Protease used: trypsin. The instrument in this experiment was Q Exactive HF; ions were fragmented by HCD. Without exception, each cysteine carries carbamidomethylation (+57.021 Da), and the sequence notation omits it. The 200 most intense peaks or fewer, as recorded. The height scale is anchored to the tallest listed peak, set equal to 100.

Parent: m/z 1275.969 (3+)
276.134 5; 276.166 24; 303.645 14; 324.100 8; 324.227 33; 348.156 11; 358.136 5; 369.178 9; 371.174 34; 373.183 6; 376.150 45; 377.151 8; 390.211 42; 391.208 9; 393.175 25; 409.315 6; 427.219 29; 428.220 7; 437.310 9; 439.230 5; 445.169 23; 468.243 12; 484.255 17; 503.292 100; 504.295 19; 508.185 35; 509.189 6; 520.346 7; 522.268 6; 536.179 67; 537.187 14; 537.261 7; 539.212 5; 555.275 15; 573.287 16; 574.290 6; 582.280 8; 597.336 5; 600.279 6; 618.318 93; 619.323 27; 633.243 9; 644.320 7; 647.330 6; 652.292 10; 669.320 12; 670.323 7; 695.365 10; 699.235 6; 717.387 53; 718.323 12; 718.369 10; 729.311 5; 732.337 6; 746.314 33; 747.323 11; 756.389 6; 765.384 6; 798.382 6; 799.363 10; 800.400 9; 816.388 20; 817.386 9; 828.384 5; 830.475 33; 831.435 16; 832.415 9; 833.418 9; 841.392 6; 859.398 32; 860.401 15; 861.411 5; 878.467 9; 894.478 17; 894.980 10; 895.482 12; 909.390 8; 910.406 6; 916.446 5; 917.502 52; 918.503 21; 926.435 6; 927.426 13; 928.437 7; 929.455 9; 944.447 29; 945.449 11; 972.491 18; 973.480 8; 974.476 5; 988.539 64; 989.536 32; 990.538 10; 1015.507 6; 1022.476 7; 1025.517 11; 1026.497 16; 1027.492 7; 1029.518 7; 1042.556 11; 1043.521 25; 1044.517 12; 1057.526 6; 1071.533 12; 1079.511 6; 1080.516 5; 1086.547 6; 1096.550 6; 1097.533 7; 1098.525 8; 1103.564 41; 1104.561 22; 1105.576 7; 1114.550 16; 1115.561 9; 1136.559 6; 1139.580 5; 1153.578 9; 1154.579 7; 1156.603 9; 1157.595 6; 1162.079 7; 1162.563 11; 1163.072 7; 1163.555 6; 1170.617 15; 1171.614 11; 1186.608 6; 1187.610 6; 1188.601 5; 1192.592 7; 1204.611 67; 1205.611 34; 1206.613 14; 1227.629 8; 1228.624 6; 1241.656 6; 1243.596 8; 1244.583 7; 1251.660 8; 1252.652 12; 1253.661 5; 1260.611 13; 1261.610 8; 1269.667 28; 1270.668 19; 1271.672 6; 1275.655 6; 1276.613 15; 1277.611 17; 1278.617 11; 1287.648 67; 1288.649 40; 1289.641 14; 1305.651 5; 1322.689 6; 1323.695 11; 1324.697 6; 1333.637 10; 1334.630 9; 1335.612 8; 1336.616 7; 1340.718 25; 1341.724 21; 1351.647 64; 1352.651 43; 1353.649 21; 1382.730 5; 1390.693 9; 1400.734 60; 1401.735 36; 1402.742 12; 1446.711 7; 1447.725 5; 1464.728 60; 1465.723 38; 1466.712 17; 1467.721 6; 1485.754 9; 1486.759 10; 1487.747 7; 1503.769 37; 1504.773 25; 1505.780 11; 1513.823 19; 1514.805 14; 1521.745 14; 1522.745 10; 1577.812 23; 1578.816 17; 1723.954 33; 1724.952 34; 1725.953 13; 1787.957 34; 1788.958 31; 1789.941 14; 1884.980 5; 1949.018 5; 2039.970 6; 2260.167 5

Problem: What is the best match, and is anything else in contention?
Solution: LLPTLDQNFQVAYPDYCPLLIM[Oxidation]TDASLVDLNTR - 99%

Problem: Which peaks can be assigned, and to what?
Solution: y4 at 503.29; y5 at 618.32; y12-CH4SO at 1287.65; y11 at 1204.61; int PDYC at 536.18; y12 at 1351.65; y9 at 988.54; y13-CH4SO at 1400.73; y13 at 1464.73; y6 at 717.39; y8 at 917.50; int YPD at 376.15; y12 isotope at 1352.65; y3 at 390.21; y10 at 1103.56; y12-CH4SO isotope at 1288.65; y13 isotope at 1465.72; b13 at 1503.77; y13-CH4SO isotope at 1401.74; y11 isotope at 1205.61; y16-CH4SO isotope at 1724.95; int CPL at 371.17; y16 at 1787.96; y16-CH4SO at 1723.95; b3 at 324.23; y7 at 830.48; int PDYCPL at 746.31; y9 isotope at 989.54; y16 isotope at 1788.96; int PTLD at 427.22; b11 at 1269.67; y5 isotope at 619.32; b13 isotope at 1504.77; b12 at 1340.72; y2 at 276.17; y14 at 1577.81; y10 isotope at 1104.56; y12 2nd isotope at 1353.65; b12 isotope at 1341.72; y8 isotope at 918.50; y4 isotope at 504.30; y14-CH4SO at 1513.82; b11 isotope at 1270.67; int CPLL at 484.26; y14 isotope at 1578.82; y16^2 at 894.48; b10 at 1170.62; int PTLDQ at 555.28; y11 2nd isotope at 1206.61; int PDYC isotope at 537.19; y16-CH4SO 2nd isotope at 1725.95; y16^2 2nd isotope at 895.48; b11-NH3 at 1252.65; int PTLDQN at 669.32; y13-CH4SO 2nd isotope at 1402.74; b10 isotope at 1171.61; b9 at 1042.56; b13 2nd isotope at 1505.78; b12-NH3 at 1323.70; int PDYCPL isotope at 747.32; b9-NH3 at 1025.52; b13-NH3 at 1486.76; y9 2nd isotope at 990.54; y16^2 isotope at 894.98; y12-H2O at 1333.64; b8-NH3 at 878.47; int PLLI at 437.31; b10-NH3 at 1153.58; b13-H2O at 1485.75; y12-H2O isotope at 1334.63; int YC at 324.10; b11-H2O at 1251.66; y21^2 at 1243.60; int YPD isotope at 377.15; y13-H2O at 1446.71; int PTLD isotope at 428.22; int PTLDQN isotope at 670.32; b10-NH3 isotope at 1154.58; b5-H2O at 520.35; y11-H2O isotope at 1187.61; b12-NH3 isotope at 1324.70; y10-NH3 at 1086.55; y3-NH3 at 373.18; y11-H2O at 1186.61; b11 2nd isotope at 1271.67; int FQ at 276.13; int DQN at 358.14; y13-H2O isotope at 1447.73; b11-NH3 isotope at 1253.66; int YPDY at 539.21

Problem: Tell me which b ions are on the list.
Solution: b3, b9, b10, b11, b12 and b13.

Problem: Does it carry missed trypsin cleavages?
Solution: No missed sites.